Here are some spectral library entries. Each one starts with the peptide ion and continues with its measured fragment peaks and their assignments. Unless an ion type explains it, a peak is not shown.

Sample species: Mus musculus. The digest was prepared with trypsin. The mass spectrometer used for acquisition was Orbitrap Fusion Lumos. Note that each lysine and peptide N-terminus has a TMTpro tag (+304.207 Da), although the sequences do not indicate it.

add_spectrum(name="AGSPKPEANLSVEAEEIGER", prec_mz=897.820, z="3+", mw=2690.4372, peaks={158.092: (12, "y1-NH3+"), 175.119: (68, "y1+"), 305.214: (61, "cleaved tag"), 344.157: (14, "y3-NH3+"), 348.257: (23, "a1+"), 361.183: (25, "y3+"), 376.251: (74, "b1+"), 433.273: (33, "b2+"), 474.267: (56, "y4+"), 492.310: (21, "a3+"), 520.305: (75, "b3+"), 530.362: (16, "internal PK"), 603.309: (45, "y5+"), 732.351: (12, "y6+"), 803.389: (67, "y7+"), 932.432: (39, "y8+"), 1021.664: (22, "a5+"), 1031.502: (25, "y9+"), 1049.660: (86, "b5+"), 1086.577: (18, "y17++"), 1118.531: (55, "y10+"), 1231.619: (35, "y11+"), 1275.756: (24, "b7+"), 1345.662: (30, "y12+"), 1346.792: (15, "b8+"), 1416.697: (41, "y13+"), 1460.835: (34, "b9+"), 1573.921: (14, "b10+"), 1625.771: (16, "y15-NH3+"), 1642.789: (100, "y15+"), 1660.952: (18, "b11+")})
Probability correct: 99%

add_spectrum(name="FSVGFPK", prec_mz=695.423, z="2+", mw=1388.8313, peaks={120.080: (5, "immonium F"), 305.214: (16, "cleaved tag"), 424.287: (10, "a1+"), 451.319: (13, "y1+"), 452.283: (22, "b1+"), 511.320: (4, "a2+"), 521.304: (2, "b2-H2O+"), 539.314: (23, "b2+"), 548.373: (100, "y2+"), 610.386: (10, "a3+"), 620.372: (5, "b3-H2O+"), 638.383: (16, "b3+"), 752.461: (27, "y4+"), 814.478: (21, "a5+"), 842.472: (38, "b5+"), 851.531: (7, "y5+"), 938.562: (12, "y6+")})
Probability correct: 85%

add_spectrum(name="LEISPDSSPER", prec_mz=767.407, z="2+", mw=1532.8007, peaks={112.087: (4, "immonium R-NH3"), 175.118: (43, "y1+"), 227.102: (6, "internal PE"), 305.213: (12, "cleaved tag"), 384.186: (28, "y3-NH3+"), 390.302: (8, "a1+"), 401.213: (10, "y3+"), 418.297: (27, "b1+"), 488.244: (5, "y4+"), 519.346: (7, "a2+"), 547.339: (42, "b2+"), 557.263: (5, "y5-H2O+"), 575.276: (100, "y5+"), 660.423: (17, "b3+"), 729.441: (5, "b4-H2O+"), 747.455: (28, "b4+"), 787.355: (14, "y7+"), 874.387: (14, "y8+"), 959.533: (28, "b6+"), 987.471: (21, "y9+"), 1046.564: (5, "b7+"), 1115.578: (7, "b8-H2O+"), 1116.511: (25, "y10+"), 1133.592: (7, "b8+"), 1359.687: (31, "b10+")})
Probability correct: 99%

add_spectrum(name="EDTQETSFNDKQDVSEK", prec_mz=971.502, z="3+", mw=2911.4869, peaks={305.214: (83, "cleaved tag"), 434.258: (43, "b1+"), 451.320: (95, "y1+"), 549.283: (100, "b2+"), 580.365: (29, "y2+"), 650.328: (19, "b3+"), 667.395: (94, "y3+"), 766.463: (63, "y4+"), 778.389: (55, "b4+"), 881.488: (37, "y5+"), 907.430: (55, "b5+"), 1008.480: (50, "b6+"), 1009.546: (44, "y6+"), 1077.498: (26, "b7-H2O+"), 1182.620: (21, "y15++"), 1441.846: (38, "y7+"), 1471.652: (53, "b10+"), 2147.037: (41, "b13+")})
Probability correct: 99%